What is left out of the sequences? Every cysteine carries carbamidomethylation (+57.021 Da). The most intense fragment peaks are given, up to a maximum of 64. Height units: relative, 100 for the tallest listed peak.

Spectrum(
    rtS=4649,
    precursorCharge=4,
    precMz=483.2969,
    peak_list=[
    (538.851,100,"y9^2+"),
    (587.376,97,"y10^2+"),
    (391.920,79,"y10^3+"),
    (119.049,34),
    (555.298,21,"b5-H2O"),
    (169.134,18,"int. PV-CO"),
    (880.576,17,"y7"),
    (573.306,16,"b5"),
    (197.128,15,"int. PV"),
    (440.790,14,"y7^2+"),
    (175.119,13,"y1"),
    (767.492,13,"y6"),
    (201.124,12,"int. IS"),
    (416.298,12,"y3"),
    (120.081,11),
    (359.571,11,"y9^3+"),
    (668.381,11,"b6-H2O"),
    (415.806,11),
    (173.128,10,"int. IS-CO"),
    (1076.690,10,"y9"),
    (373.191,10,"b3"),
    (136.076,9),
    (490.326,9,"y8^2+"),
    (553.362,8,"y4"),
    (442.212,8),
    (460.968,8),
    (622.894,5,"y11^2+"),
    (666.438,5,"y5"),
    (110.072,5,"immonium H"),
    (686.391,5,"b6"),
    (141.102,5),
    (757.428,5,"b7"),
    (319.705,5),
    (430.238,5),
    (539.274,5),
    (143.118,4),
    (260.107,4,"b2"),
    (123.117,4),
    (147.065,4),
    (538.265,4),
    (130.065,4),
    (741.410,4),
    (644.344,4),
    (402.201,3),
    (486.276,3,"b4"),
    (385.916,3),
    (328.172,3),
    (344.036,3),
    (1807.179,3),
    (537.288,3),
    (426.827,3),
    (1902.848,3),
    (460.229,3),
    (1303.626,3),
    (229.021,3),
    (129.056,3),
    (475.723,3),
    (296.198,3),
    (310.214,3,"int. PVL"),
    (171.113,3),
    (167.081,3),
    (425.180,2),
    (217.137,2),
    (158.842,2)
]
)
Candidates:
#1 QMLISLAPPVLTLHLKR [almost certain]
Elemental formula: C89H156N24O21S
Monoisotopic mass: 1929.1598 Da
Explained intensity: 74%
Taxon: Homo sapiens
Neutral mass: 1929.158 Da

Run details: The sample is from Homo sapiens. Sample details: strain: Jurkat; extract: K-GG peptide immunoprecipitation; method: SILAC triple labelling (light/medium/heavy), basic reversed-phase fractionation; fraction: basic reversed-phase fraction 7. Proteins were digested with trypsin. Spectra were acquired by HCD fragmentation.